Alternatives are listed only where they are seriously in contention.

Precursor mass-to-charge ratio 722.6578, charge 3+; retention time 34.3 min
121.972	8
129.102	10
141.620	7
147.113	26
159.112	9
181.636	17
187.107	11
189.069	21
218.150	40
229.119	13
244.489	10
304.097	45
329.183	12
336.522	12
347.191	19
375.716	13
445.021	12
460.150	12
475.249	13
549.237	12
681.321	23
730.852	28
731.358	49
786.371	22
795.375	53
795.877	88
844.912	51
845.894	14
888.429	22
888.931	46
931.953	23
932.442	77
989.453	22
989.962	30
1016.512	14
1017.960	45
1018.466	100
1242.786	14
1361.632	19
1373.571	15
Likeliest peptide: MGDSSVEVTDENREAAQEAK
Conf.: 99%
Other candidates: none in contention
PTMs: none; Chemical formula: C85H140N26O38S; Theoretical neutral mass: 2164.9543 Da; Error: -1.2 ppm; Explained intensity: 80%; Bonds covered: 13 of 19; Order not fixed by the main ion series: T9-E11, N12-A16
Peak annotations: 147.113 is y1+, 218.150 is y2+, 347.191 is y3+, 475.249 is y4+, 1016.512 is y9+, 1361.632 is y12+, 681.321 is y12++, 730.852 is y13++, 795.375 is y14++, 844.912 is y15++, 888.429 is y16++, 931.953 is y17++, 989.453 is y18++, 1017.960 is y19++, 189.069 is b2+, 304.097 is b3+, 129.102 is y1-H2O+, 329.183 is y3-H2O+, 786.371 is y14-H2O++, 460.150 is b5-H2O+, 159.112 is int(SV-CO), 187.107 is int(SV), 229.119 is int(VE), 731.358 is y13++ isotope, 795.877 is y14++ isotope, 888.931 is y16++ isotope, 989.962 is y18++ isotope, 1018.466 is y19++ isotope

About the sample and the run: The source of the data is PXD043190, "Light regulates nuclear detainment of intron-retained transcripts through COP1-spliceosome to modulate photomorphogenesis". organism=Arabidopsis thaliana. Conditions of this sample: genotype: DCS3 overexpression (HA tag); treatment: immunoprecipitation bait DCS3 (HA tag). Peptides were produced with trypsin as the protease. These are HCD spectra acquired on Orbitrap Fusion.